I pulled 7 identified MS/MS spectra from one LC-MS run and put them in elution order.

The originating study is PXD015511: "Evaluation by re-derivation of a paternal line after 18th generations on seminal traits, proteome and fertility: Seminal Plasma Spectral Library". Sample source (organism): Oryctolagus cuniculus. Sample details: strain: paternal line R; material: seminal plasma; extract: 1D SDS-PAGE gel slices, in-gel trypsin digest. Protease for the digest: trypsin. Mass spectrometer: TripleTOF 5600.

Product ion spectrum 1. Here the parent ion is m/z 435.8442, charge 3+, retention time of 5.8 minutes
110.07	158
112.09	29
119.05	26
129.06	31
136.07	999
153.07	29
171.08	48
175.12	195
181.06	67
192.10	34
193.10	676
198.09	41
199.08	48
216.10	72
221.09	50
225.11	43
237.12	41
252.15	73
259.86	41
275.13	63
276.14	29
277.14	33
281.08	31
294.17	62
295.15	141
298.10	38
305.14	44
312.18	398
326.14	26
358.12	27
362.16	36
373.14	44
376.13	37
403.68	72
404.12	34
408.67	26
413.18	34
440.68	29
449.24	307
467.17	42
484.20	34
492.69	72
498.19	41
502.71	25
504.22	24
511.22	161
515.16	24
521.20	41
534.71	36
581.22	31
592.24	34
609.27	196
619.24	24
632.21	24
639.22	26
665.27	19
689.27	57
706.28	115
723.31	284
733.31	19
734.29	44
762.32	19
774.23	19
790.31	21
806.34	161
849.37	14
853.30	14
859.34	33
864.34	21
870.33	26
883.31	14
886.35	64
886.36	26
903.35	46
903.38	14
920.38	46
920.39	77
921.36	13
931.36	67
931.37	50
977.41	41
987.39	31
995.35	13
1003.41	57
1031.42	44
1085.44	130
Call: GYTNM(+15.99)NC(+57.02)HHR (confidence 0.99)
Organism: Oryctolagus cuniculus; Order not fixed by the main ion series: G1-Y2
Peaks accounted for:
  175.12 y1
  312.18 y2
  449.24 y3
  609.27 y4
  305.14 y4++
  723.31 y5
  362.16 y5++
  870.33 y6
  492.69 y7++
  1085.44 y8
  221.09 b2
  294.17 y2-H2O
  295.15 y2-NH3
  592.24 y4-NH3
  706.28 y5-NH3
  806.34 y6-CH4SO
  920.38 y7-CH4SO
  534.71 y8-NH3++
  193.10 a2
  198.09 internal-TN-H2O
  216.10 internal-TN
  298.10 internal-C(+57.02)H
  110.07 immonium H
  112.09 immonium R-NH3
  136.07 immonium Y

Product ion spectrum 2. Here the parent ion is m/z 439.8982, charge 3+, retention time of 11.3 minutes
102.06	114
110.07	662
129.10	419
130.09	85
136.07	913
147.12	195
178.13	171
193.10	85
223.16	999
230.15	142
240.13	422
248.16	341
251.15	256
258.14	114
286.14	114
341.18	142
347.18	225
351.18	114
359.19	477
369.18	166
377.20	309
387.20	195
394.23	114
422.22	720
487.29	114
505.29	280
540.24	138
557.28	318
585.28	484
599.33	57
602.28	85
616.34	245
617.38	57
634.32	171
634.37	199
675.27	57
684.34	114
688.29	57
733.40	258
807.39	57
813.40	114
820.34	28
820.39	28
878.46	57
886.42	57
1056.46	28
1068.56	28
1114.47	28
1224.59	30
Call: HINGYVEKETK (confidence 0.99)
Organism: Oryctolagus cuniculus; Order not fixed by the main ion series: H1-I2, N3-G4, T10-K11
Peaks accounted for:
  248.16 y2
  377.20 y3
  505.29 y4
  733.40 y6
  251.15 b2
  422.22 b4
  585.28 b5
  684.34 b6
  813.40 b7
  130.09 y1-NH3
  230.15 y2-H2O
  359.19 y3-H2O
  487.29 y4-H2O
  616.34 y5-H2O
  878.46 y7-H2O
  347.18 b3-H2O
  223.16 a2
  557.28 a5
  110.07 immonium H
  136.07 immonium Y

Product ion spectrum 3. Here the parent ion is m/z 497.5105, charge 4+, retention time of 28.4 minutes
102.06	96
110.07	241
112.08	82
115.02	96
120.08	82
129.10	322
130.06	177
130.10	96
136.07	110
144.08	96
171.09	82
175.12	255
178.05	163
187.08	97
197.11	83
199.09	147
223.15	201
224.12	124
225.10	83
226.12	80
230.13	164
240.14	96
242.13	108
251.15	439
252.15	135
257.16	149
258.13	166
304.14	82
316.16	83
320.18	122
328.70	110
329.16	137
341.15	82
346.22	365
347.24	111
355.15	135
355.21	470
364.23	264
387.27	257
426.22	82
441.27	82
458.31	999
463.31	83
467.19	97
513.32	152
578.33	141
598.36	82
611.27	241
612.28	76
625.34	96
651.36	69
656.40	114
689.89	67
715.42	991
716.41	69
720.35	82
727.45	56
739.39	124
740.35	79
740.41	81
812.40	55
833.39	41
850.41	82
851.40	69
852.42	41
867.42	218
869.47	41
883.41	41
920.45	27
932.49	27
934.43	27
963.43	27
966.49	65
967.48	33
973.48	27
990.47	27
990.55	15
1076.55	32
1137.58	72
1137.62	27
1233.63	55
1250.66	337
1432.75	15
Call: HLLVDSGEGLVQKDYTGR (confidence 0.99)
Organism: Oryctolagus cuniculus; Order not fixed by the main ion series: H1-L2, S6-E8, G9-L10, Q12-K13, D14-G17
Peaks accounted for:
  175.12 y1
  611.27 y5
  867.42 y7
  966.49 y8
  812.40 y15++
  251.15 b2
  364.23 b3
  463.31 b4
  578.33 b5
  426.22 b8++
  316.16 y3-NH3
  850.41 y7-NH3
  346.22 b3-H2O
  223.15 a2
  441.27 internal-LLVD
  110.07 immonium H
  136.07 immonium Y

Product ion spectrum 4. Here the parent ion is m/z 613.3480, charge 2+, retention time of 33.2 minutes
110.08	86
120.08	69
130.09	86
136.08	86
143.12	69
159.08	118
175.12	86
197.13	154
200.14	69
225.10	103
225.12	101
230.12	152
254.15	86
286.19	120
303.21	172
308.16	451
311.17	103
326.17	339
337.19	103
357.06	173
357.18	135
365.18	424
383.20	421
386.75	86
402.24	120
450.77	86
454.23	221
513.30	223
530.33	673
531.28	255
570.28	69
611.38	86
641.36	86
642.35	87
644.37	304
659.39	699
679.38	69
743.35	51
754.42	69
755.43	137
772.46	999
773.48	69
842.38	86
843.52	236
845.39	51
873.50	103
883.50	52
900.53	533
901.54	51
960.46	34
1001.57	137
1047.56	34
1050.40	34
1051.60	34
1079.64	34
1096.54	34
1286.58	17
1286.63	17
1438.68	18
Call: (-17.03)-QITGALENIRK (confidence 0.99)
Organism: Oryctolagus cuniculus; Order not fixed by the main ion series: Q1-I2, N8-K11
Peaks accounted for:
  530.33 y4
  659.39 y5
  772.46 y6
  843.52 y7
  900.53 y8
  450.77 y8++
  1001.57 y9
  225.12 b2
  326.17 b3
  383.20 b4
  454.23 b5
  130.09 y1-NH3
  286.19 y2-NH3
  513.30 y4-NH3
  642.35 y5-NH3
  755.43 y6-NH3
  883.50 y8-NH3
  308.16 b3-H2O
  365.18 b4-H2O
  531.28 b10-H2O++
  197.13 a2

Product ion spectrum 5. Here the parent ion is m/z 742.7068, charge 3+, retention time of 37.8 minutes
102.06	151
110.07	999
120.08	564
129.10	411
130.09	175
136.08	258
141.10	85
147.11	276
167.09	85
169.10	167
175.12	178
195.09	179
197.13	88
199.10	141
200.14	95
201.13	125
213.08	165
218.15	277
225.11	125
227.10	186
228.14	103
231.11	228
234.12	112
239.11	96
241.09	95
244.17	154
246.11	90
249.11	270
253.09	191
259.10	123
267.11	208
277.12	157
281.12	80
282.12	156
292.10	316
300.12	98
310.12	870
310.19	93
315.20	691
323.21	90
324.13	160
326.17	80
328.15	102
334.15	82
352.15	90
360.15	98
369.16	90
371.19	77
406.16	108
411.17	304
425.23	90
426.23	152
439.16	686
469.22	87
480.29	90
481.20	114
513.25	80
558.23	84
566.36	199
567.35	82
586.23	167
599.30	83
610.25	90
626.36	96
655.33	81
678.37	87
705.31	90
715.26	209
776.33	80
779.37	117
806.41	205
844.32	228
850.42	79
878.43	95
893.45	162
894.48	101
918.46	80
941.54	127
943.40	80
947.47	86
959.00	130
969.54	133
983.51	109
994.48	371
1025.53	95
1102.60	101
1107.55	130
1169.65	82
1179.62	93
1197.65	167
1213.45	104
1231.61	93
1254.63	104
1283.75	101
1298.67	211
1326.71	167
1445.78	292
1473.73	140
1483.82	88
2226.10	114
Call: DGHEFEEVAAVRVELTEPAK (confidence 0.90)
Organism: Oryctolagus cuniculus; Order not fixed by the main ion series: D1-H3, A9-E17
Peaks accounted for:
  147.11 y1
  218.15 y2
  315.20 y3
  1283.75 y12
  894.48 y16++
  959.00 y17++
  310.12 b3
  439.16 b4
  586.23 b5
  715.26 b6
  844.32 b7
  943.40 b8
  129.10 y1-H2O
  130.09 y1-NH3
  200.14 y2-H2O
  201.13 y2-NH3
  426.23 y4-H2O
  292.10 b3-H2O
  947.47 b17-H2O++
  282.12 a3
  328.15 internal-TEP
  102.06 immonium E
  110.07 immonium H
  120.08 immonium F

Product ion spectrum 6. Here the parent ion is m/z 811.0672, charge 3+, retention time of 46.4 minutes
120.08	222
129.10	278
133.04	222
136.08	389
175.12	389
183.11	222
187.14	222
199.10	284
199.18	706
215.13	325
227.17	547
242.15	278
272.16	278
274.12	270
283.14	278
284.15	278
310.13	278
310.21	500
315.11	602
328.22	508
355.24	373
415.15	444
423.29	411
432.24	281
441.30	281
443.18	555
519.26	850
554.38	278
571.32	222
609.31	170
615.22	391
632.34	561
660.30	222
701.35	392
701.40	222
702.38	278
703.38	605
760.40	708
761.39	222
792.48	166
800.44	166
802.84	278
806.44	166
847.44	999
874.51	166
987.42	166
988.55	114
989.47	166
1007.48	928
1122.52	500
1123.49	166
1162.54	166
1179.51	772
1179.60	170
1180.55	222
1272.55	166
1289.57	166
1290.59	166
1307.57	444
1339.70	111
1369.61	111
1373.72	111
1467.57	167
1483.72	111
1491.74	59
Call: LLTLLQQPGC(+57.02)QGDC(+57.02)SGALSWAR (confidence 0.99)
Organism: Oryctolagus cuniculus; Order not fixed by the main ion series: Q6-C10, G12-D13, S19-A21
Peaks accounted for:
  175.12 y1
  519.26 y4
  632.34 y5
  703.38 y6
  760.40 y7
  847.44 y8
  1007.48 y9
  1179.51 y11
  1307.57 y12
  227.17 b2
  328.22 b3
  441.30 b4
  554.38 b5
  989.47 y9-H2O
  1289.57 y12-H2O
  802.84 y15-NH3++
  987.42 y18-NH3++
  310.21 b3-H2O
  423.29 b4-H2O
  792.48 b7-H2O
  199.18 a2
  242.15 internal-LQ
  274.12 internal-SW
  315.11 internal-PGC(+57.02)
  133.04 immonium C(cam)

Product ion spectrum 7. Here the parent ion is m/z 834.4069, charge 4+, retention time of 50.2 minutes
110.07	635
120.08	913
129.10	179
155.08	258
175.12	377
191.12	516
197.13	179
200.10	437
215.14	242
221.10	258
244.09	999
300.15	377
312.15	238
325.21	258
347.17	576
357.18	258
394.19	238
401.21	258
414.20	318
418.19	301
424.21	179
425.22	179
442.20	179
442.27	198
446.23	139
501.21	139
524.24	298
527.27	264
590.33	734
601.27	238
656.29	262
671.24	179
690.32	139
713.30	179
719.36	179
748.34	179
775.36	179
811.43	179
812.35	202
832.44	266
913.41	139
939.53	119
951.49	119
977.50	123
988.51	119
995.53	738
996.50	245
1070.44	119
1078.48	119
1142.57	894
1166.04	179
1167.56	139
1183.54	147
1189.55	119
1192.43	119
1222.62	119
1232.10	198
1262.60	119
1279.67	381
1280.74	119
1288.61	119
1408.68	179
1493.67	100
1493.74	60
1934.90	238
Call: AFQAVDQIIEGEVHFGGQEHFYLETQSVR (confidence 0.90)
Order not fixed by the main ion series: A1-Q3, A4-V13, H14-Q18, E19-H20, F21-Y22, T25-V28
Peaks accounted for:
  175.12 y1
  590.33 y5
  719.36 y6
  832.44 y7
  1142.57 y9
  1408.68 y11
  1934.90 y16
  347.17 b3
  977.50 y8-H2O
  1262.60 y10-NH3
  1166.04 y20-H2O++
  300.15 internal-IEG
  414.20 internal-QAVD
  110.07 immonium H
  120.08 immonium F